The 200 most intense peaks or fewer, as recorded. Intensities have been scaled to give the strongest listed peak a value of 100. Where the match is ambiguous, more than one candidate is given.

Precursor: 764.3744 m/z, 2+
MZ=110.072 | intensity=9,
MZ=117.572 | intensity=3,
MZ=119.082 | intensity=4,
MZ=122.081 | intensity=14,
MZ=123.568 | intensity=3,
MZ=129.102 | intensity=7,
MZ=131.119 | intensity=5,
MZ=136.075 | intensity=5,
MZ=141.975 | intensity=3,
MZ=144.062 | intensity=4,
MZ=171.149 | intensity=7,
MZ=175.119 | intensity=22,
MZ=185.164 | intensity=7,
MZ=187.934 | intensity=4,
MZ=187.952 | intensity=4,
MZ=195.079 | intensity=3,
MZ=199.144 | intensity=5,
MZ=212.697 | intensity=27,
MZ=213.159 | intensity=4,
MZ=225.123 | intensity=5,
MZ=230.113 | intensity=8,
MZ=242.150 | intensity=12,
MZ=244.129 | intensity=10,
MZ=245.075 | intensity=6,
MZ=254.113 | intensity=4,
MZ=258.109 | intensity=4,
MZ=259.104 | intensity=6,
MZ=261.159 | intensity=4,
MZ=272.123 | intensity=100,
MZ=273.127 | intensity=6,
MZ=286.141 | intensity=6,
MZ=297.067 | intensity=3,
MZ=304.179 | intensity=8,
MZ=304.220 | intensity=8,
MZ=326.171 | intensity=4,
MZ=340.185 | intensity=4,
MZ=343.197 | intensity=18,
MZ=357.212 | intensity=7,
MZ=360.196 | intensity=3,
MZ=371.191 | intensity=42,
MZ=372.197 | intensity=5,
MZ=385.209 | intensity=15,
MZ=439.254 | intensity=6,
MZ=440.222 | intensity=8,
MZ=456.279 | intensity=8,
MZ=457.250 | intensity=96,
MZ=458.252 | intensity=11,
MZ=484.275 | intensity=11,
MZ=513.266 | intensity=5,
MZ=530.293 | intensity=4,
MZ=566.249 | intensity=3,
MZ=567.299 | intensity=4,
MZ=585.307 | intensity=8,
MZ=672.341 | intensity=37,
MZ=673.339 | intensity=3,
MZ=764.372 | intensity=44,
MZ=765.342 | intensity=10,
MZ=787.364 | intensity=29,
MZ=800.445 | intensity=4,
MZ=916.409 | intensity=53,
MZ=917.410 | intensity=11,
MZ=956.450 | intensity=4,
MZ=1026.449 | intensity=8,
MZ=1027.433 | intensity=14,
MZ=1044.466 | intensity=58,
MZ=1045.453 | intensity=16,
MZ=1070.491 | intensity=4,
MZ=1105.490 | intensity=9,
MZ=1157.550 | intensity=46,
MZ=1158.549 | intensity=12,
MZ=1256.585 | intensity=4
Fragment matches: 272.123 [b3]; 457.250 [y4]; 1044.466 [y9]; 916.409 [y8]; 1157.550 [y10]; 764.372 [prec(2+)]; 371.191 [b4]; 672.341 [y6]; 787.364 [y7]; 175.119 [y1]; 343.197 [a4]; 1027.433 [y9-17]; 242.150 [internal LQ]; 1158.549 [y10 M+1]; 484.275 [b5]; 917.410 [y8 M+1]; 458.252 [y4 M+1]; 244.129 [a3]; 456.279 [a5]; 1026.449 [y9-18]; 440.222 [y4-17]; 230.113 [internal QE-28]; 585.307 [y5]; 185.164 [internal VL-28]; 171.149 [internal VV-28]; 245.075 [internal ED]; 273.127 [b3 M+1]; 372.197 [b4 M+1]; 199.144 [internal VV]; 258.109 [internal QE]; 254.113 [b3-18]; 213.159 [internal VL]; 673.339 [y6 M+1]; 360.196 [y3]
Peptide matches:
#1 GDVVLQEDSQPGQR (secure)
PTMs: none; Calculated monoisotopic mass: 1526.7325 Da; Matched intensity: 75%; Cleavages seen: 10 of 13; Taxon: Callithrix jacchus; Observed mass: 1526.734 Da; Stretches of unproven order: G1-V3, G12-Q13

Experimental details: The study covers Callithrix jacchus and Mus musculus. Proteolysis: trypsin. Fragmentation: HCD; instrument: Q Exactive HF-X.